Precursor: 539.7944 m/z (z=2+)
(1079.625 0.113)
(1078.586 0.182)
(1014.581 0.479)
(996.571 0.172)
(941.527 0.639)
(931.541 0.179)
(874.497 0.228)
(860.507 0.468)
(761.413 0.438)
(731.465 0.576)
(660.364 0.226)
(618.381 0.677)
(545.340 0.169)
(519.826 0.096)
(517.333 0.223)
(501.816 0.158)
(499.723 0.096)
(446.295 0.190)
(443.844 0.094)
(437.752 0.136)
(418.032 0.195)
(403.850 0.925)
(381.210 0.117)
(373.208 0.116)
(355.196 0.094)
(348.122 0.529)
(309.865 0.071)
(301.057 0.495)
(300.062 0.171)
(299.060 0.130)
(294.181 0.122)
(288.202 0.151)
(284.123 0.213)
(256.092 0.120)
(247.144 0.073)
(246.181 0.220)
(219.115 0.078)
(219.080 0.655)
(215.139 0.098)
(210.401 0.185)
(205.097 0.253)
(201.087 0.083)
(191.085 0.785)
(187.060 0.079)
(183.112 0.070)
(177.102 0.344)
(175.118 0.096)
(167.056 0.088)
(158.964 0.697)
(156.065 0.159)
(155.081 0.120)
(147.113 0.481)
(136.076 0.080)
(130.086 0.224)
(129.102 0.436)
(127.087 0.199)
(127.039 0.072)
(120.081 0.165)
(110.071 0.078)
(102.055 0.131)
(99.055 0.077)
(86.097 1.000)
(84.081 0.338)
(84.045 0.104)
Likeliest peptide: GFLTDKELR
P(correct): 80%
Other contenders: none
Measured neutral mass: 1077.574 Da
Assigned peaks:
(1079.625 0.113) <?>
(1078.586 0.182) <parent>
(1014.581 0.479) <?>
(996.571 0.172) <?>
(941.527 0.639) <?>
(931.541 0.179) <?>
(874.497 0.228) <y7>
(860.507 0.468) <?>
(761.413 0.438) <y6>
(731.465 0.576) <?>
(660.364 0.226) <y5>
(618.381 0.677) <?>
(545.340 0.169) <y4>
(519.826 0.096) <?>
(517.333 0.223) <?>
(501.816 0.158) <?>
(499.723 0.096) <?>
(446.295 0.190) <?>
(443.844 0.094) <?>
(437.752 0.136) <y7++>
(418.032 0.195) <?>
(403.850 0.925) <?>
(381.210 0.117) <y6++>
(373.208 0.116) <?>
(355.196 0.094) <?>
(348.122 0.529) <?>
(309.865 0.071) <?>
(301.057 0.495) <?>
(300.062 0.171) <?>
(299.060 0.130) <?>
(294.181 0.122) <?>
(288.202 0.151) <y2>
(284.123 0.213) <?>
(256.092 0.120) <?>
(247.144 0.073) <?>
(246.181 0.220) <?>
(219.115 0.078) <?>
(219.080 0.655) <?>
(215.139 0.098) <?>
(210.401 0.185) <?>
(205.097 0.253) <b2>
(201.087 0.083) <?>
(191.085 0.785) <?>
(187.060 0.079) <?>
(183.112 0.070) <?>
(177.102 0.344) <a2>
(175.118 0.096) <y1>
(167.056 0.088) <?>
(158.964 0.697) <?>
(156.065 0.159) <?>
(155.081 0.120) <?>
(147.113 0.481) <?>
(136.076 0.080) <?>
(130.086 0.224) <?>
(129.102 0.436) <?>
(127.087 0.199) <?>
(127.039 0.072) <?>
(120.081 0.165) <immonium F>
(110.071 0.078) <?>
(102.055 0.131) <immonium E>
(99.055 0.077) <?>
(86.097 1.000) <immonium L/I>
(84.081 0.338) <immonium K-NH3>
(84.045 0.104) <immonium E-H2O>

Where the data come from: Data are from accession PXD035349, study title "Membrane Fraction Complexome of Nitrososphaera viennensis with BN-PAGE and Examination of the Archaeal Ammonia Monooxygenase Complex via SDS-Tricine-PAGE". Organism of origin: Nitrososphaera viennensis EN76. Sample conditions: strain: EN76; material: membrane fraction; medium: freshwater medium with ammonium chloride and pyruvate; setting: continuous bioreactor culture; extract: n-dodecyl-beta-D-maltoside solubilised membrane proteins, gel bands. Enzyme used for proteolysis: trypsin. The spectra were recorded on Q Exactive HF. Fragment peaks have been charge-reduced to 1+ wherever their charge could be determined.